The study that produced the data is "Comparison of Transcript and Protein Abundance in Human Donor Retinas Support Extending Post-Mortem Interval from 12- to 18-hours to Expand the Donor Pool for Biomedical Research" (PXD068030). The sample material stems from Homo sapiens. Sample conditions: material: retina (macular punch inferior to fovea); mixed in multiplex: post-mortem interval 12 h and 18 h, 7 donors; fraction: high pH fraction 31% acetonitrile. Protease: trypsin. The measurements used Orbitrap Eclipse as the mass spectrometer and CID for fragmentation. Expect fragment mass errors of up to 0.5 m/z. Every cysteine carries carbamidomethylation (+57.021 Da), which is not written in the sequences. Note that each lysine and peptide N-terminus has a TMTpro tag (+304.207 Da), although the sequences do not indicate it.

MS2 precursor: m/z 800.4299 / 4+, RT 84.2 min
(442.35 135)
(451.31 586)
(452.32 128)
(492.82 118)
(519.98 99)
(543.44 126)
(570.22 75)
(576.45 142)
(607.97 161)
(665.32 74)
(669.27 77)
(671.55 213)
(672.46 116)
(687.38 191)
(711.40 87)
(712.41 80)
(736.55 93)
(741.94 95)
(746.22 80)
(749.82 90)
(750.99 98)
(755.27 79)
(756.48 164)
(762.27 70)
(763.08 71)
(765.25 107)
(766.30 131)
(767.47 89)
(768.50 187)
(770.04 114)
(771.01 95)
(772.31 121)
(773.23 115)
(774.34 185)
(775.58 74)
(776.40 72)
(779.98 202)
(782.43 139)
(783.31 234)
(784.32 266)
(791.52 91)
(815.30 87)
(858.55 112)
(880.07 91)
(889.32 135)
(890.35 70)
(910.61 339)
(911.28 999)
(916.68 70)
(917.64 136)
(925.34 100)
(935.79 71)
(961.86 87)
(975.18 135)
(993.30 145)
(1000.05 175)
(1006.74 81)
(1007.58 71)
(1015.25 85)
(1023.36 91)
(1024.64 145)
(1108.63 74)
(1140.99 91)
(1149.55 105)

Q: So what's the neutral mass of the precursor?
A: 3197.690 Da, calculated as (m/z − 1.00728) × 4.

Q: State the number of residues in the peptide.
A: It contains 20 residues.

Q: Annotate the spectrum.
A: y1 451.31, y7^2 736.55, y10^2 880.07, y19-H2O^3 910.61, y19^3 916.68, b5 925.34, b15^2 993.30, y13^2 1024.64

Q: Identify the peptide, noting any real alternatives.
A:
1. FNPFDLISDSEASQEETTKK, very strong, 99%